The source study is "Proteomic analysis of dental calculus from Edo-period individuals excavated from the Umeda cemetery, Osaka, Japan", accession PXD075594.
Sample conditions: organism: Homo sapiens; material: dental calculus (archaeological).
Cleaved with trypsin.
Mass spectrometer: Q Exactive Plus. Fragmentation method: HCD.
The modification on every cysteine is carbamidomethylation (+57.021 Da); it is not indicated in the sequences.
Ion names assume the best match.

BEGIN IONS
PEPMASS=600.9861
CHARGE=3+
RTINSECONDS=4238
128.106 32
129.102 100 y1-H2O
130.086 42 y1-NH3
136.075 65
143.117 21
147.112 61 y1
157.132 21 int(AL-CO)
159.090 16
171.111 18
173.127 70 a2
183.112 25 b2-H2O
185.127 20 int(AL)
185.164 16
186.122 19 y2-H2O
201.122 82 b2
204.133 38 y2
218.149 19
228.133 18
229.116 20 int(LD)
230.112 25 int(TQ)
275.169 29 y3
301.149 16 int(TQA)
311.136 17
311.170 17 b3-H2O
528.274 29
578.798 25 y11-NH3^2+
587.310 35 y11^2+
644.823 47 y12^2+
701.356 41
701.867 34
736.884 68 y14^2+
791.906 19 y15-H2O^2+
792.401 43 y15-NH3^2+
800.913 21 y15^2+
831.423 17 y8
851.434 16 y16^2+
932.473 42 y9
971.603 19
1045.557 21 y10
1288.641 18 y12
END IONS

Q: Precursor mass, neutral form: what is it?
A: Subtract 1.00728 from the m/z and multiply the result by 3: 1799.936 Da.

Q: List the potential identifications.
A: VTQALDQLTGRVDEAGK (99%)

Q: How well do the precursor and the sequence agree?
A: Theoretical m/z = 600.9865, thus error = -0.7 ppm.

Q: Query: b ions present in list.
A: b2.

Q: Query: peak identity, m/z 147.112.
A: That's y1 at m/z 147.112, in other words the last residue (K), charge 1+.

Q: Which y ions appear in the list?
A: y1, y2, y3, y8, y9, y10, y11, y12, y14, y15 and y16.